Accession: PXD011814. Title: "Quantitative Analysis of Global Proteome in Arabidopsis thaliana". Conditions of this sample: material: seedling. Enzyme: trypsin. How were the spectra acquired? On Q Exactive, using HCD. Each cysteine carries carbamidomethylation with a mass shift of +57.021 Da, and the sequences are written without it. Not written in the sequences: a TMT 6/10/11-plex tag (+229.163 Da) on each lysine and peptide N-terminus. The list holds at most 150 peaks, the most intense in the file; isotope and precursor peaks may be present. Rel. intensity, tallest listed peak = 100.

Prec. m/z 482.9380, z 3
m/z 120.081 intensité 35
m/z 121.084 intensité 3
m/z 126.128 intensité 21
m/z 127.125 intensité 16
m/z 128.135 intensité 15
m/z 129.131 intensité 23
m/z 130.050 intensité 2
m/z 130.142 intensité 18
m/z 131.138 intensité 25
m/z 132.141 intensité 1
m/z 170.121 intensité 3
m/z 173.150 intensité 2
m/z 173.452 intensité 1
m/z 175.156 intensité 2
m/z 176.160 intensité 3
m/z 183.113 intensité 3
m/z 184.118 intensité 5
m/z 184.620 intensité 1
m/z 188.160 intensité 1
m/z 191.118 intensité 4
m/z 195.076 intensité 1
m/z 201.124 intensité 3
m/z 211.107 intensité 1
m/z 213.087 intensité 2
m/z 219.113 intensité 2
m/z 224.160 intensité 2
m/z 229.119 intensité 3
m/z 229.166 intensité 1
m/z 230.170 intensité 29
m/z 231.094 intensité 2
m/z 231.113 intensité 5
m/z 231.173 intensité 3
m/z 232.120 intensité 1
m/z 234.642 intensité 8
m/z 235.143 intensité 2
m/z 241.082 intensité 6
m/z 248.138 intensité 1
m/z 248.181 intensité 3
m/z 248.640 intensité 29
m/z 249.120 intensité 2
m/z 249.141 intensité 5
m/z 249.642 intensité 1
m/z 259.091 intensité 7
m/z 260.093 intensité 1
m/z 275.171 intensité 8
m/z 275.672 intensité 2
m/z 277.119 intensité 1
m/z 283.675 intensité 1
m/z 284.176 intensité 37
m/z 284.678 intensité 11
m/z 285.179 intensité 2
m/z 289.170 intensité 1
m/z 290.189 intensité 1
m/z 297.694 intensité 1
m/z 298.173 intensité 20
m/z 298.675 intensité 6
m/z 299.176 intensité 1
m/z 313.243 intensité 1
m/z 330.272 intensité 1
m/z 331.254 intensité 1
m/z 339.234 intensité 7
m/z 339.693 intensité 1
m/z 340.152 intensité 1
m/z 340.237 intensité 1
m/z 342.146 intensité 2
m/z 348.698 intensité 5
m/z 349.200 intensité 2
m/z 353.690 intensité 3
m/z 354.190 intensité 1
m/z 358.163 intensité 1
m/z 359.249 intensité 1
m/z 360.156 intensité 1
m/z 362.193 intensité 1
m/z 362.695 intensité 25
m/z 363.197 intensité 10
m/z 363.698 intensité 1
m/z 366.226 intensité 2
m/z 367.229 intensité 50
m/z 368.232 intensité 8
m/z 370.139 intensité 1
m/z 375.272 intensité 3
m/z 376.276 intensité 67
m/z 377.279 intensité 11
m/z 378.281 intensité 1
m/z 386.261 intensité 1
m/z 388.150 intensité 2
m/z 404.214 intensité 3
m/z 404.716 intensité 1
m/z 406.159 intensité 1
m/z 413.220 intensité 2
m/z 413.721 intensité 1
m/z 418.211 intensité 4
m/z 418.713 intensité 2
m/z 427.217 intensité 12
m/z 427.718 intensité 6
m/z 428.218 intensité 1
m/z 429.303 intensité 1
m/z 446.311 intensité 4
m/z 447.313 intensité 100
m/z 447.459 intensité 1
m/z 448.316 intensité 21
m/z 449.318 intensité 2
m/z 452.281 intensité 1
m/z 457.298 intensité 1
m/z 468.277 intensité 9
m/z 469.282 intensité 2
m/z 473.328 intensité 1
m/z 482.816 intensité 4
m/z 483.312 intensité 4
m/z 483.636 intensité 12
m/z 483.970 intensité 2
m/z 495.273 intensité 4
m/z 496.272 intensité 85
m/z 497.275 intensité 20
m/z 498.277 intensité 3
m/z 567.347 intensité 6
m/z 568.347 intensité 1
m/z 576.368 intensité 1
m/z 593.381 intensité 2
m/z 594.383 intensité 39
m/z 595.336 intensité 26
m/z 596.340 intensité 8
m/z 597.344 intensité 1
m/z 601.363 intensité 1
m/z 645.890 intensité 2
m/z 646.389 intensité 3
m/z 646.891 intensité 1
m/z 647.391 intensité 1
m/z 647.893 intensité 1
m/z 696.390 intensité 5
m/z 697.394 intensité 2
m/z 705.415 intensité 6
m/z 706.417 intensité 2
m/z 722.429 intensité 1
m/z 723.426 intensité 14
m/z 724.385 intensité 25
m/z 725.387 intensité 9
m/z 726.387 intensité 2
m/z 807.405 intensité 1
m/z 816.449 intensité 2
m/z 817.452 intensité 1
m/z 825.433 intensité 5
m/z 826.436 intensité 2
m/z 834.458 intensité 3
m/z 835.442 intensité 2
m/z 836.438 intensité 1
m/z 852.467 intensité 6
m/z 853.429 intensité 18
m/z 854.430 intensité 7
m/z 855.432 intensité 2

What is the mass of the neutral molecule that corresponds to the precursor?
In daltons, 1445.792, from (m/z − 1.00728) × 3.

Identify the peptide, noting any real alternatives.
HEVEEFAK
Match confidence: 0.99
Other candidates: none

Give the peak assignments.
mz,ion
120.08,Imm-F
121.08,Imm-F isotope
126.13,reporter ion
127.13,reporter ion
128.14,reporter ion
129.13,reporter ion
130.14,reporter ion
131.14,reporter ion
132.14,reporter ion isotope
184.12,b1^2+
184.62,b1^2+ isotope
191.12,internal FA-28
201.12,internal EV-28
211.11,internal EV-18
219.11,internal FA
224.16,y2^2+
229.12,internal EV
230.17,whole tag
231.17,whole tag isotope
241.08,internal EE-18
248.64,b2^2+
249.14,b2^2+ isotope
249.64,b2^2+ 2nd isotope
259.09,internal EE
260.09,internal EE isotope
277.12,internal EF
289.17,b3-18^2+
297.69,y3^2+
298.17,b3^2+
298.68,b3^2+ isotope
299.18,b3^2+ 2nd isotope
339.23,a1
340.15,internal EVE-18
340.24,a1 isotope
353.69,b4-18^2+
354.19,b4-18^2+ isotope
358.16,internal EVE
359.25,y1-17
362.70,b4^2+
363.20,b4^2+ isotope
363.70,b4^2+ 2nd isotope
367.23,b1
368.23,b1 isotope
376.28,y1
377.28,y1 isotope
378.28,y1 2nd isotope
388.15,internal EEF-18
406.16,internal EEF
418.21,b5-18^2+
418.71,b5-18^2+ isotope
427.22,b5^2+
427.72,b5^2+ isotope
428.22,b5^2+ 2nd isotope
429.30,y2-18
447.31,y2
448.32,y2 isotope
449.32,y2 2nd isotope
468.28,a2
469.28,a2 isotope
496.27,b2
497.28,b2 isotope
498.28,b2 2nd isotope
567.35,a3
568.35,a3 isotope
576.37,y3-18
594.38,y3
595.34,b3
596.34,b3 isotope
597.34,b3 2nd isotope
696.39,a4
697.39,a4 isotope
705.42,y4-18
706.42,y4-18 isotope
723.43,y4
724.39,b4
725.39,b4 isotope
726.39,b4 2nd isotope
825.43,a5
826.44,a5 isotope
834.46,y5-18
835.44,y5-17
836.44,y5-17 isotope
852.47,y5
853.43,b5
854.43,b5 isotope
855.43,b5 2nd isotope

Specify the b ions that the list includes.
b1, b2, b3, b4 and b5.

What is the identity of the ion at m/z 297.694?
The peak at m/z 297.694 is the ion y3^2+, which here means the last 3 residues (FAK), charge 2+.

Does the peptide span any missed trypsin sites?
No, none.